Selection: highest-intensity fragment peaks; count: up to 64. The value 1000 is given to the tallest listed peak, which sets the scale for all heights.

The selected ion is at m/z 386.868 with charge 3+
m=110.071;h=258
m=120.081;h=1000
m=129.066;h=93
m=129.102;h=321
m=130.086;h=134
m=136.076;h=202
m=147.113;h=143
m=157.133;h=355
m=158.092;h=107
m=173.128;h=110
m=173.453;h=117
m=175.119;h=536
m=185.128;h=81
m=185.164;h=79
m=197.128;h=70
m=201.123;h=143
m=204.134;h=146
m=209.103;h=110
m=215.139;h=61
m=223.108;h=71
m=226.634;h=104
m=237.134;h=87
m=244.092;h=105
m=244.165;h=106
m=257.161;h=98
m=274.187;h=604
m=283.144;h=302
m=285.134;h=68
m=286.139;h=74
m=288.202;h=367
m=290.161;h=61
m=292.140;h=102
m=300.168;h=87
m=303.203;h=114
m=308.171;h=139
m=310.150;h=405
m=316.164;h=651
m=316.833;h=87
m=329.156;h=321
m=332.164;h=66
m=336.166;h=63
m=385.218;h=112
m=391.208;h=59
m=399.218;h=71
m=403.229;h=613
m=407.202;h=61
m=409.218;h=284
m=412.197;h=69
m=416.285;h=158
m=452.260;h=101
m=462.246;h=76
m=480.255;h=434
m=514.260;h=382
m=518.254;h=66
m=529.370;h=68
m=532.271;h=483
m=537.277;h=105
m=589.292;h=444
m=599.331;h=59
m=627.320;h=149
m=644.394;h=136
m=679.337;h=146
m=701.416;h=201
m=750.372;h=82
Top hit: TAHVAFEEVR (prob. 99%)
Modifications: none
Molecular formula: C51H79N15O16
Bonds covered: 7 of 9
Protein's organism: Enterocloster hominis
Measured neutral mass: 1157.582 Da
Residues whose order the peaks leave open: T1-H3
What each peak is: {"immonium H": 110.071, "immonium F": 120.081, "y1-NH3": 158.092, "y1": 175.119, "internal-AH": 209.103, "internal-HV": 237.134, "y2-NH3": 257.161, "y2": 274.187, "b3-H2O": 292.140, "internal-AHV": 308.171, "b3": 310.150, "y3-H2O": 385.218, "b4-H2O": 391.208, "y3": 403.229, "b4": 409.218, "a5": 452.260, "b5-H2O": 462.246, "b5": 480.255, "y4-H2O": 514.260, "y4": 532.271, "a6": 599.331, "b6": 627.320, "y5": 679.337, "y6": 750.372}
Likely co-fragmented peptide: AGDILVGK, charge 2, m/z 386.73; its peaks: b2 129.066, y1 147.113, y2 204.134, b3 244.092, y3 303.203, y4 416.285, y5 529.370, y6 644.394, y7 701.416

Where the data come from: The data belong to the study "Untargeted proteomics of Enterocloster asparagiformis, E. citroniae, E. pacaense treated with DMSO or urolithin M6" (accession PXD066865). Sample conditions: material: cell lysate; treatment: vehicle (DMSO); time: 4 h. Digest: trypsin. MS/MS acquired on Orbitrap Fusion.